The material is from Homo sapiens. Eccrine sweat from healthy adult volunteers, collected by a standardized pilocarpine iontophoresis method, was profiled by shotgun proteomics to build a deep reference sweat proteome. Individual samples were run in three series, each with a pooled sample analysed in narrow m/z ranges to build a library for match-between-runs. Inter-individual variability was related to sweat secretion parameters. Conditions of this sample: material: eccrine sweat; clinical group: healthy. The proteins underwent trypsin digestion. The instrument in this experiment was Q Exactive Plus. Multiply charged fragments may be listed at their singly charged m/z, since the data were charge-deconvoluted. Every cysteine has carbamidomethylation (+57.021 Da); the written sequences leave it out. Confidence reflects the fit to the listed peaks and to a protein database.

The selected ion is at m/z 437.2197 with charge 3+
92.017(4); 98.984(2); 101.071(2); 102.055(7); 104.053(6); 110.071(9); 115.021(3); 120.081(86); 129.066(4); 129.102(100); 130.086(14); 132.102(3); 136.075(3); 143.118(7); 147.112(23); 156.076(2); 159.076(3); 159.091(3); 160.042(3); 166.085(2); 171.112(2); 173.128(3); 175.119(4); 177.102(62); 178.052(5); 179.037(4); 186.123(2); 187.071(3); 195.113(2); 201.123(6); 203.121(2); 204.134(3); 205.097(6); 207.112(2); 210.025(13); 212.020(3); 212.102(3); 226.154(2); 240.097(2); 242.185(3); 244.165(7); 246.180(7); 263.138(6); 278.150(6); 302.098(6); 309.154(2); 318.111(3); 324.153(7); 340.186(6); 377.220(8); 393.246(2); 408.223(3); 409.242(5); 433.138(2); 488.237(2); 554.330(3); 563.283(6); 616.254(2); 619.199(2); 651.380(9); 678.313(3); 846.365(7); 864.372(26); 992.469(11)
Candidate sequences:
1) GFLKGEDGEMVK - 99%
Modified residues: none
Formula: C57H92N14O19S
Matched intensity: 70%
Cleavages seen: 8 of 11
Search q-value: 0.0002
Measured neutral mass: 1308.637 Da
Specificity: one end was not made by the enzyme
Order taken from the database: G1-F2, G5-E6, G8-E9
Peaks accounted for:
92.017(4) <?>; 98.984(2) <?>; 101.071(2) <?>; 102.055(7) <imm E>; 104.053(6) <imm M>; 110.071(9) <?>; 115.021(3) <?>; 120.081(86) <imm F>; 129.066(4) <?>; 129.102(100) <y1-H2O>; 130.086(14) <y1-NH3>; 132.102(3) <?>; 136.075(3) <?>; 143.118(7) <?>; 147.112(23) <y1>; 156.076(2) <?>; 159.076(3) <int. GE-CO>; 159.091(3) <?>; 160.042(3) <?>; 166.085(2) <?>; 171.112(2) <?>; 173.128(3) <?>; 175.119(4) <?>; 177.102(62) <a2>; 178.052(5) <?>; 179.037(4) <?>; 186.123(2) <int. KG>; 187.071(3) <int. GE>; 195.113(2) <?>; 201.123(6) <?>; 203.121(2) <?>; 204.134(3) <?>; 205.097(6) <b2>; 207.112(2) <?>; 210.025(13) <?>; 212.020(3) <?>; 212.102(3) <?>; 226.154(2) <?>; 240.097(2) <?>; 242.185(3) <int. LK>; 244.165(7) <?>; 246.180(7) <y2>; 263.138(6) <?>; 278.150(6) <?>; 302.098(6) <int. GED>; 309.154(2) <?>; 318.111(3) <int. GEM>; 324.153(7) <?>; 340.186(6) <?>; 377.220(8) <y3>; 393.246(2) <?>; 408.223(3) <?>; 409.242(5) <?>; 433.138(2) <int. DGEM>; 488.237(2) <?>; 554.330(3) <?>; 563.283(6) <y5>; 616.254(2) <?>; 619.199(2) <?>; 651.380(9) <?>; 678.313(3) <y6>; 846.365(7) <y8-H2O>; 864.372(26) <y8>; 992.469(11) <y9>